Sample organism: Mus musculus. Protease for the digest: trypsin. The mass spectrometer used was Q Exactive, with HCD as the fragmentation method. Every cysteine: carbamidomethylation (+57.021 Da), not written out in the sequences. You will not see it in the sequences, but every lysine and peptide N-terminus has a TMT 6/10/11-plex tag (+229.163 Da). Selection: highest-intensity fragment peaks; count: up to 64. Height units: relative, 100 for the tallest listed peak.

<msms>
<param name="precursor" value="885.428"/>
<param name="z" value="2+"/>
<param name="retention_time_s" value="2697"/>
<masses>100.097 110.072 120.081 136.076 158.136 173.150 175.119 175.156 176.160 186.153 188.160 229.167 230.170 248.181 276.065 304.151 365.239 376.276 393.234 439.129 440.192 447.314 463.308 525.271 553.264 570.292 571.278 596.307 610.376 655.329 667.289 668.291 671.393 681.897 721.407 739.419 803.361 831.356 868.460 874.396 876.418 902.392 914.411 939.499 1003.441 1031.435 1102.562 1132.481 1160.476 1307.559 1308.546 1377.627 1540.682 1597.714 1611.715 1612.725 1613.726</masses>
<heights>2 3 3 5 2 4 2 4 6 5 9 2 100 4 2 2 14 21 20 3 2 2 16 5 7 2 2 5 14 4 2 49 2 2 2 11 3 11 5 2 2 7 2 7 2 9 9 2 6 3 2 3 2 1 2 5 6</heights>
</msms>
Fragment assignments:
y1 +K	376.28
y2 +S	463.31
y3 +F	610.38
y4 +E	739.42
y5 +E	868.46
y6 +A	939.50
y7 +Y	1102.56
y9 +CD	1377.63
b1 +Y	393.23
b2 +C	553.26
b3 +D	668.29
b4 +Y	831.36
b5 +A	902.39
b6 +E	1031.44
b7 +E	1160.48
y4-H2O	721.41
a1	365.24
a2	525.27
a4	803.36
a5	874.40
a6	1003.44
a7	1132.48
precursor-H2O^2+	876.42
int. CD	276.07
int. CDY	439.13
imm. F	120.08
imm. Y	136.08
intact tag	230.17
Suggested sequence: YCDYAEEFSK (almost certain, 99%)
PTMs: only the fixed ones
Bonds covered: 9 of 9
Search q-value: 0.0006
Protein's organism: Mus musculus
Neutral mass: 1768.841 Da
Stretches of unproven order: none